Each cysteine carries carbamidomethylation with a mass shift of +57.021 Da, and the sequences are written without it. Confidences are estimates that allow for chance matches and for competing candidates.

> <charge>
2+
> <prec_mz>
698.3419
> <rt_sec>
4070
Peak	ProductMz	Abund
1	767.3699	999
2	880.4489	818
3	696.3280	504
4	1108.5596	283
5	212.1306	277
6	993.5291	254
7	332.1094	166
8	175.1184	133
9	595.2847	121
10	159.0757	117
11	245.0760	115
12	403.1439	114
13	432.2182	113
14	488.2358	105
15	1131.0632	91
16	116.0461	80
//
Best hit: ASEDLLATYGAER
Assignment confidence: secure
Next best: none found
Formula: C59H94N16O23; Monoisotopic mass: 1394.6678 Da; Precursor error: +1.1 ppm; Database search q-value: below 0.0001; Observed mass: 1394.669 Da; Stretches of unproven order: A1-S2, G10-E12
Labelled peaks: 767.3699: y7, 880.4489: y8, 696.3280: y6, 1108.5596: y10, 993.5291: y9, 332.1094: int. SED, 175.1184: y1, 595.2847: y5, 159.0757: b2, 245.0760: int. ED, 403.1439: b4, 432.2182: y4

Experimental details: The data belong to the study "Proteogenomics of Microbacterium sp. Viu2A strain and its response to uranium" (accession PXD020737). The sample derives from Microbacterium sp. Recorded for this sample: strain: Viu2A. Protease for the digest: trypsin. MS instrument: Q Exactive HF.